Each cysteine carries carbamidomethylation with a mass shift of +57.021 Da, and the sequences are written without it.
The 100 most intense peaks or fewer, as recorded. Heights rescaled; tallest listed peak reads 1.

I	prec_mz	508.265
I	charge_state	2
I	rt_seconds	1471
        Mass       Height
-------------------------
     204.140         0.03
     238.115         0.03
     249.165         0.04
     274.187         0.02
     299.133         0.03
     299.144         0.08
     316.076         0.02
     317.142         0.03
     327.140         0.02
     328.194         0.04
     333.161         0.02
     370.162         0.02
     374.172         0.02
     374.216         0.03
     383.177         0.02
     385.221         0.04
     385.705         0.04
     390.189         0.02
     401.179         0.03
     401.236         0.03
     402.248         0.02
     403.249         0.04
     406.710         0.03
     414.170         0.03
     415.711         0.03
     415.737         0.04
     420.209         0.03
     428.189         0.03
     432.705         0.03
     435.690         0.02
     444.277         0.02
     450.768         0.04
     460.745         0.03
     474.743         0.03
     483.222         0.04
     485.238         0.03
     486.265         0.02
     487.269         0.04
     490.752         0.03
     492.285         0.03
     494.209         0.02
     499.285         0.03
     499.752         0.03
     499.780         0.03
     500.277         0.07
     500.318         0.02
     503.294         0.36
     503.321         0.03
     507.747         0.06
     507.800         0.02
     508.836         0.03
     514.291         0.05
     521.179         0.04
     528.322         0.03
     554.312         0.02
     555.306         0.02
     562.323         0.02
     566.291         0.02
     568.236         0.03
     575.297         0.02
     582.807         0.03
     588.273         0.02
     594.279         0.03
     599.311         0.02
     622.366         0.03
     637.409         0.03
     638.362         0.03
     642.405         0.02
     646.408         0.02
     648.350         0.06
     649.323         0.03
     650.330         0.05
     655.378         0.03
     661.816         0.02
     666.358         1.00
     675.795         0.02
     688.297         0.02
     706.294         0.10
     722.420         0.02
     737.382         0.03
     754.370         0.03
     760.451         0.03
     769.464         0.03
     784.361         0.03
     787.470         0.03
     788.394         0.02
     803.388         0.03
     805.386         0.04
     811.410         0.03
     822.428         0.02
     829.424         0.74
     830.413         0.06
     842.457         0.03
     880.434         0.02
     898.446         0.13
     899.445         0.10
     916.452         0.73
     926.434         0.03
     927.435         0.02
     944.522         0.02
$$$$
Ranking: {"VSYYTQVR": "confident, 99%"}
Modified residues: none; Chemical formula: C46H70N12O14; Theoretical neutral mass: 1014.5134 Da; Explained intensity: 56%; Bonds covered: 6 of 7; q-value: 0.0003
Peak identities:
- y2, 274.19
- y3-NH3, 385.22
- y3, 402.25
- y4-NH3, 486.27
- p-NH3 2+, 499.75
- y4, 503.29
- y5-H2O, 648.35
- y5-NH3, 649.32
- y5, 666.36
- y6-H2O, 811.41
- y6, 829.42
- y7-H2O, 898.45
- y7-H2O 13C, 899.45
- y7, 916.45

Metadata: The biological material was derived from Chryseobacterium nematophagum. Digestion: trypsin. Instrument = timsTOF HT.